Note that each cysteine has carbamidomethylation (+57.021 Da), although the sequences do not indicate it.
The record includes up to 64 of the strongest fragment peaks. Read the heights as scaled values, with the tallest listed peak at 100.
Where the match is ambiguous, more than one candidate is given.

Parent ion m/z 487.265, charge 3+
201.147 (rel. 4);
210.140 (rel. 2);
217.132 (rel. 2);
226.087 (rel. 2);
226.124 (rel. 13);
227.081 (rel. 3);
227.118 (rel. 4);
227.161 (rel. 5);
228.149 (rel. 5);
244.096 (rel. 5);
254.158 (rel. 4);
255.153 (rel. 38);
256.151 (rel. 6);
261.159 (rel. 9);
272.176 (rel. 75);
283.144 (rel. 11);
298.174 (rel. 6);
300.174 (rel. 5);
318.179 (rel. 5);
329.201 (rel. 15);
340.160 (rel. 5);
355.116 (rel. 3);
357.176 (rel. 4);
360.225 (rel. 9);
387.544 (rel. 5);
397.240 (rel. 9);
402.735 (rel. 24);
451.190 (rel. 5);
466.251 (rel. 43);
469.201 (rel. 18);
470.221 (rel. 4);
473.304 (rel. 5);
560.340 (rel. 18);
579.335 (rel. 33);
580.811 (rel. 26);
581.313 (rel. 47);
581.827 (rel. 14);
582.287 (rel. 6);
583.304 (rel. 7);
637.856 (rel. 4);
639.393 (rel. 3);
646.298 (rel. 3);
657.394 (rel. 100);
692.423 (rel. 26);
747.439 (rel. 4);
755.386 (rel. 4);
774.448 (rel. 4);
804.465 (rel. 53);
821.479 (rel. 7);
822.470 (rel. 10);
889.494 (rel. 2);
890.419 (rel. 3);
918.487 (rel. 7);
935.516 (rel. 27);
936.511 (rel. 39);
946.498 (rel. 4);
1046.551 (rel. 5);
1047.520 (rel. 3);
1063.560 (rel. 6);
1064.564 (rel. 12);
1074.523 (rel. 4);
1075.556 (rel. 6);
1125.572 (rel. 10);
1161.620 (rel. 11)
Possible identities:
* WLPQNELLGHPR | 99%
PTMs: none; Calculated mass: 1458.7732 Da; Bond coverage: 7 of 11; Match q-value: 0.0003; Measured neutral mass: 1458.773 Da; Stretches of unproven order: W1-L2, N5-E6, G9-H10, P11-R12
Peaks accounted for:
272.18  y2
300.17  b2
340.16  int PQN
357.18  int NEL
387.54  y10+++
466.25  y4
469.20  int PQNE
579.34  y5
580.81  y10++
582.29  int PQNEL
692.42  y6
918.49  y8-NH3
935.52  y8
1046.55  y9-NH3
1063.56  y9

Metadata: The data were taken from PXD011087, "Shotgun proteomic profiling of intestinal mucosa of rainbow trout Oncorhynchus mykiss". The sample material stems from Oncorhynchus mykiss. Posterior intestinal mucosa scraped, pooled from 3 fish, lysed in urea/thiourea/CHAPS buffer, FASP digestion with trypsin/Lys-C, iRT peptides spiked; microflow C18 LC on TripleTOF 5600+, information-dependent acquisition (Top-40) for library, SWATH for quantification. The proteins were cleaved with trypsin. The spectra were recorded on TripleTOF 5600.